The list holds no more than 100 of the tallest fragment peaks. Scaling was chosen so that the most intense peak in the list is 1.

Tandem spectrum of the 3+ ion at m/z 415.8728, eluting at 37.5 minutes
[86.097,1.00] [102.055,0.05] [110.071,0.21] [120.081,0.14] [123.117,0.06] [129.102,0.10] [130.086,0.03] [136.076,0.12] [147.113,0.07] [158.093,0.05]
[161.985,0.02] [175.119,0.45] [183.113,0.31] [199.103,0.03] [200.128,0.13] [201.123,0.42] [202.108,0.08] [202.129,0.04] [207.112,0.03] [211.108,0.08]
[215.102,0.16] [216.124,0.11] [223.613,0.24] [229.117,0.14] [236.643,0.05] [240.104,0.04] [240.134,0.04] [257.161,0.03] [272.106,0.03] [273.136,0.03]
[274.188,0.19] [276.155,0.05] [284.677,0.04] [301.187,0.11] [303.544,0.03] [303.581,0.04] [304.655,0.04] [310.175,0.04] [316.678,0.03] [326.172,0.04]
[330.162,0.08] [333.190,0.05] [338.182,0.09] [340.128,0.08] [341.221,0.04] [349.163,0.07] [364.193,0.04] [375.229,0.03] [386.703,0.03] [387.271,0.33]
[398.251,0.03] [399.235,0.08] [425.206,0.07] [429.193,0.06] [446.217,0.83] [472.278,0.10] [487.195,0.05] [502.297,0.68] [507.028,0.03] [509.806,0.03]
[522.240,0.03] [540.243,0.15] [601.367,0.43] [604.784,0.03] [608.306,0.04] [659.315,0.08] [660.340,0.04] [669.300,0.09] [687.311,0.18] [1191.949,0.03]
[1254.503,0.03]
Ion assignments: 86.097: L/I immonium; 110.071: H immonium; 120.081: F immonium; 158.093: y1-NH3; 175.119: y1; 183.113: b2-H2O; 201.123: b2; 215.102: y3-NH3²⁺; 223.613: y3²⁺; 272.106: internal PC[Propionamide]; 338.182: b3; 340.128: internal HSD; 349.163: y2; 429.193: y3-NH3; 446.217: y3; 487.195: internal HSDF; 540.243: b5; 659.315: a6; 669.300: b6-H2O; 687.311: b6
Peptide: SIHSDFLPC[Propionamide]R (99%)
Calculated monoisotopic mass: 1244.5972 Da | Mass error: -0.5 ppm | Cleavages seen: 7 of 9 | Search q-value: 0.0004 | Species: Bos taurus | Neutral mass: 1244.597 Da

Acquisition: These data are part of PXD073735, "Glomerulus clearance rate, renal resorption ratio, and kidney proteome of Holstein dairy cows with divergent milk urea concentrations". Sample source (organism): Bos taurus. The sample: strain: German Holstein; material: kidney cortex and medulla; medium: total mixed ration, 15% crude protein. The peptides come from proteins digested with trypsin. The spectra were recorded on Q Exactive HF.